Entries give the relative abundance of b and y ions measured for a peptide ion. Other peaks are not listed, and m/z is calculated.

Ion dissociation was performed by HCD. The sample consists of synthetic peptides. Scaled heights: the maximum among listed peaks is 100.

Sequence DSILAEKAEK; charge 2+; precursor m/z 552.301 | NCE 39
675.3672 / 100 y6
788.4512 / 92 y7
347.1925 / 38 y3
203.0663 / 35 b2
475.2875 / 34 y4
604.3301 / 29 y5
147.1128 / 25 y1
316.1503 / 25 b3
394.7292 / 13 y7++
276.1554 / 10 y2
901.5353 / 8 y8
429.2344 / 6 b4
451.2713 / 5 y8++
338.1872 / 3 y6++
494.7873 / 3 y9++
828.4462 / 3 b8
500.2715 / 2 b5
957.4888 / 1 b9

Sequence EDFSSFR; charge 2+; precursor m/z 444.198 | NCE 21
496.2514 / 100 y4
409.2194 / 80 y3
643.3198 / 34 y5
322.1635 / 23 y5++
245.0768 / 19 b2
322.1874 / 14 y2
175.1190 / 10 y1
758.3468 / 5 y6
248.6293 / 2 y4++
392.1452 / 2 b3
379.6770 / 1 y6++

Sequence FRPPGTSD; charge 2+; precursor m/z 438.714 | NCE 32
304.1768 / 100 b2
221.0768 / 95 y2
573.2515 / 76 y6
134.0448 / 73 y1
555.3038 / 65 b5
656.3515 / 65 b6
476.1987 / 27 y5
401.2296 / 18 b3
743.3835 / 18 b7
729.3526 / 15 y7
328.6794 / 7 b6++
322.1245 / 5 y3
278.1555 / 4 b5++
372.1954 / 4 b7++

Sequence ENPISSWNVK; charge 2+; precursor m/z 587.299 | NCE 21
465.7558 / 100 y8++
720.3675 / 45 y6
930.5043 / 44 y8
244.0928 / 23 b2
633.3355 / 17 y5
546.3035 / 7 y4
833.4516 / 6 y7
147.1128 / 5 y1
360.2242 / 4 y3
454.2296 / 4 b4
522.7773 / 3 y9++
246.1812 / 2 y2
341.1456 / 2 b3
541.2617 / 1 b5

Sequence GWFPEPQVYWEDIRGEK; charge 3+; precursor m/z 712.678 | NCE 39
244.1080 / 100 b2
602.3621 / 55 y5
1195.5742 / 48 y9
1032.5109 / 37 y8
1294.6426 / 29 y10
147.1128 / 22 y1
760.3806 / 17 y12++
846.4316 / 17 y7
1519.7540 / 15 y12
717.3890 / 14 y6
489.2780 / 8 y4
1422.7012 / 5 y11
598.2908 / 4 y9++
711.8542 / 3 y11++

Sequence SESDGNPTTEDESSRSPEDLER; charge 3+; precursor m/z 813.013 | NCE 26
924.4163 / 100 y16++
1110.9780 / 30 y20++
217.0819 / 16 b2
1009.9485 / 14 y18++
981.4378 / 8 y17++
1067.4620 / 8 y19++
590.2053 / 7 b6
825.3661 / 7 y14++
875.8900 / 6 y15++
710.3210 / 4 y12++
774.8423 / 4 y13++
417.2456 / 3 y3
419.1409 / 3 b4
652.8075 / 3 y11++
304.1139 / 2 b3
476.1623 / 2 b5
175.1190 / 1 y1
588.2862 / 1 y10++
758.3679 / 1 y6

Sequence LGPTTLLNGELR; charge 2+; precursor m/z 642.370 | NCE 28
557.3168 / 100 y10++
701.3940 / 55 y6
915.5258 / 39 y8
588.3100 / 36 y5
814.4781 / 35 y7
585.8275 / 23 y11++
1016.5735 / 15 y9
474.2671 / 14 y4
288.2030 / 10 y2
1170.6477 / 8 y11
171.1128 / 7 b2
351.2007 / 7 y6++
583.3450 / 7 b6
470.2609 / 6 b5
175.1190 / 5 y1
1113.6262 / 5 y10
369.2133 / 4 b4
696.4291 / 4 b7
268.1656 / 2 b3
996.5360 / 1 b10

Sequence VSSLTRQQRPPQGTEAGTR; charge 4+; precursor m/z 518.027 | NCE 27
657.3436 / 100 y18+++
628.3329 / 60 y17+++
187.1077 / 5 b2
561.6276 / 4 y15+++
599.3223 / 4 y16+++
404.2252 / 3 y4
533.2678 / 2 y5
333.1881 / 1 y3

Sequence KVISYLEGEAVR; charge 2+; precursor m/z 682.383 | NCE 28
1136.5946 / 100 y10
1023.5106 / 73 y9
1235.6631 / 31 y11
773.4152 / 30 y7
936.4785 / 28 y8
660.3311 / 21 y6
531.2885 / 19 y5
341.2547 / 17 b3
228.1707 / 14 b2
175.1190 / 9 y1
591.3501 / 8 b5
345.2245 / 5 y3
428.2867 / 5 b4
704.4341 / 5 b6
833.4767 / 5 b7
274.1874 / 4 y2
1019.5408 / 3 b9
1189.6464 / 2 b11
474.2671 / 1 y4
1090.5779 / 1 b10

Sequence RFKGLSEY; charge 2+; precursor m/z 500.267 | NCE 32
182.0812 / 100 y1
818.4519 / 69 b7
602.3773 / 68 b5
409.7296 / 52 b7++
689.4093 / 37 b6
432.2718 / 25 b3
489.2932 / 19 b4
304.1768 / 10 b2
345.2083 / 10 b6++
301.6923 / 7 b5++
398.1558 / 7 y3
311.1237 / 6 y2

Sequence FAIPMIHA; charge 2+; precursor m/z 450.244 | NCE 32
227.1139 / 100 y2
568.2912 / 93 y5
219.1128 / 81 b2
340.1979 / 26 y3
284.6492 / 19 y5++
681.3752 / 14 y6
471.2384 / 10 y4
341.1913 / 4 y6++
752.4124 / 4 y7
332.1969 / 2 b3